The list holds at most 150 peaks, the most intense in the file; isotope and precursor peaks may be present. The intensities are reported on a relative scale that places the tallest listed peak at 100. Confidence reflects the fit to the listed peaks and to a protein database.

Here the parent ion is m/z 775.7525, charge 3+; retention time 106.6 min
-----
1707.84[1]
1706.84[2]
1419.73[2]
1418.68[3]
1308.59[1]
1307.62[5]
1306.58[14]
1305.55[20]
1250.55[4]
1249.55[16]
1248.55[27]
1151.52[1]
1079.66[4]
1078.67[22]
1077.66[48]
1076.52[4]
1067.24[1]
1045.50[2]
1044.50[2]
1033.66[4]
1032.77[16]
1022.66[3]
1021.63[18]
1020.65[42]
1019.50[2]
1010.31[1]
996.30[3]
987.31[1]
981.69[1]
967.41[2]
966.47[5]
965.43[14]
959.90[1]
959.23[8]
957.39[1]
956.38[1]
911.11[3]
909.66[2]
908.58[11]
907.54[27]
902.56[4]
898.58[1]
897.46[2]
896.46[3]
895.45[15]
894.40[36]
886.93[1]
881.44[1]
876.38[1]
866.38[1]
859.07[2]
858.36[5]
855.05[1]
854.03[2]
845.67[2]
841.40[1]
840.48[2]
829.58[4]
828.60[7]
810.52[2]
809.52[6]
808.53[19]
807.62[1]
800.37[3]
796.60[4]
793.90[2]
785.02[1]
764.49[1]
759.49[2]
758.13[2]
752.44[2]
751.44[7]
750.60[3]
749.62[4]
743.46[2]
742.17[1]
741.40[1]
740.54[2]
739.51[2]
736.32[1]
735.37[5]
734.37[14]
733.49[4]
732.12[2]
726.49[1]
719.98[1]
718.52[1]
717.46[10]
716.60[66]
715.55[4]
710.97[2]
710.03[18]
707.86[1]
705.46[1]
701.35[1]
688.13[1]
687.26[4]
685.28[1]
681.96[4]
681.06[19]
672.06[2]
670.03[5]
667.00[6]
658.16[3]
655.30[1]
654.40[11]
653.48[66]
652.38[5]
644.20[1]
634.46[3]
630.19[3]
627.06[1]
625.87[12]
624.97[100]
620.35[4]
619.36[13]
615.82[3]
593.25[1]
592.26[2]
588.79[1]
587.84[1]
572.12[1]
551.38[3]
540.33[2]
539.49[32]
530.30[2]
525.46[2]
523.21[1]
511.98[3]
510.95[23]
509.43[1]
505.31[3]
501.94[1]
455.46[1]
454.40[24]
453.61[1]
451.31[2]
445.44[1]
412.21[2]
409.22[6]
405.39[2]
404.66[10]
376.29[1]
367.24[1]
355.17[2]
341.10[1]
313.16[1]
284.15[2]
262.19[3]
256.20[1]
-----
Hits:
1. (+304.21)-VFTVGVLGPWAC(+57.02)DPIFSR (confidence 99%)
Modifications: a TMTpro tag on the N-terminus and carbamidomethylation on C12; Molecular formula: C103[13C]7H166N24[15N]2O27S; Monoisotopic mass: 2324.2312 Da; Mass error: +1.9 ppm; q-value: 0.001; Source protein: Retinal guanylyl cyclase 1 (GUCY2D, Q02846); Residues: 53-70; Cleavage: one end was not made by the enzyme; Order not shown by the fragments: V1-F2, P9-W10, S17-R18
Fragment annotation:
y2 262.19
b5^2+ 404.66
y3 409.22
b6^2+ 454.40
y4-NH3 505.31
b7^2+ 510.95
b8^2+ 539.49
b2 551.38
y10-H2O^2+ 615.82
y5 619.36
y5 isotope 620.35
y10^2+ 624.97
b3-H2O 634.46
b3 652.38
y11^2+ 653.48
b10-H2O^2+ 672.06
b10^2+ 681.06
y12^2+ 710.03
b11^2+ 716.60
b4-H2O 733.49
y6 734.37
y6 isotope 735.37
b4 751.44
b4 isotope 752.44
b12^2+ 796.60
b5 808.53
b5 isotope 809.52
y7 894.40
y7 isotope 895.45
b14^2+ 902.56
b6 907.54
b6 isotope 908.58
b15^2+ 959.23
y8 965.43
y8 isotope 966.47
b7 1020.65
b7 isotope 1021.63
b16^2+ 1032.77
b8 1077.66
b8 isotope 1078.67
y10 1248.55
y10 isotope 1249.55
y11 1305.55
y11 isotope 1306.58
y12 1418.68
y12 isotope 1419.73

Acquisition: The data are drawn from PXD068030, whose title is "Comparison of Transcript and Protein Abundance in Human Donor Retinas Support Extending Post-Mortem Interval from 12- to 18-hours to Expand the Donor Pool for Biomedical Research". The sample under study is from Homo sapiens. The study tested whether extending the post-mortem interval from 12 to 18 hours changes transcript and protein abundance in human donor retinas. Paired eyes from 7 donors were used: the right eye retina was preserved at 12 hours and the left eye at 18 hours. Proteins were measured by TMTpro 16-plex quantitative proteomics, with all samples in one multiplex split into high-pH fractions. Sample details: material: retina (macular punch inferior to fovea); mixed in multiplex: post-mortem interval 12 h and 18 h, 7 donors; fraction: high pH fraction 35% acetonitrile. The peptides come from proteins digested with trypsin. Instrument: Orbitrap Eclipse (fragmentation by CID). Fragments were measured at unit resolution, so match them within 0.5 m/z.